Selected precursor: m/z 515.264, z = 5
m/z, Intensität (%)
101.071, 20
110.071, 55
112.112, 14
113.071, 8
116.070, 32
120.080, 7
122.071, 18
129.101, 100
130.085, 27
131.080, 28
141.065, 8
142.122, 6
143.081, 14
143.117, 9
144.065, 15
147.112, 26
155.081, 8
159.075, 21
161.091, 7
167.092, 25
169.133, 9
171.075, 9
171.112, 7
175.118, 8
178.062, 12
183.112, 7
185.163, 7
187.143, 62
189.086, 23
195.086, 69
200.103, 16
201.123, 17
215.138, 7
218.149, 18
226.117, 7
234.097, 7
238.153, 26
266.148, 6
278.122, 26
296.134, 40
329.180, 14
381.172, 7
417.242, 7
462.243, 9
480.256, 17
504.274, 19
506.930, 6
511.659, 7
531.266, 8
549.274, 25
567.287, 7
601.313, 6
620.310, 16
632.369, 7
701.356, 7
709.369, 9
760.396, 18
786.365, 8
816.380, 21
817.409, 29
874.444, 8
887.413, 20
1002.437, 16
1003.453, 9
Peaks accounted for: 147.11 y1, 218.15 y2, 417.24 y4, 504.27 y5, 632.37 y6, 531.27 y11++, 709.37 y14++, 506.93 y15+++, 817.41 y16++, 195.09 b2, 296.13 b3, 480.26 b5, 567.29 b6, 129.10 y1-H2O, 130.09 y1-NH3, 201.12 y2-NH3, 329.18 y3-NH3, 278.12 b3-H2O, 462.24 b5-H2O, 549.27 b6-H2O, 620.31 b7-H2O, 167.09 a2, 511.66 p-H2O^5, 131.08 int AS-CO, 141.07 int AS-H2O, 159.08 int AS, 161.09 int ST-CO, 171.08 int ST-H2O, 187.14 int TL-CO, 189.09 int ST, 200.10 int AQ, 215.14 int TL, 101.07 imm Q, 110.07 imm H
Candidate sequences:
1) GHTLASASTLDTSIRGGEADKSAQAK (0.99)
Intensity explained: 69%; Bond coverage: 13 of 25; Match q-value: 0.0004; Taxon: Streptomyces coelicolor; Precursor neutral mass: 2571.284 Da

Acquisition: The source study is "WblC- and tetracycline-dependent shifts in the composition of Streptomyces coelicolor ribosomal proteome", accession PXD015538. Biological source: Streptomyces coelicolor A3(2). The sample: strain: A3(2); material: 70S ribosome fraction; genotype: wblC deletion mutant; treatment: tetracycline; dose: 0.25 µg/ml; time: 2 h. enzyme=trypsin. Tandem mass spectra were obtained on Q Exactive by means of HCD fragmentation.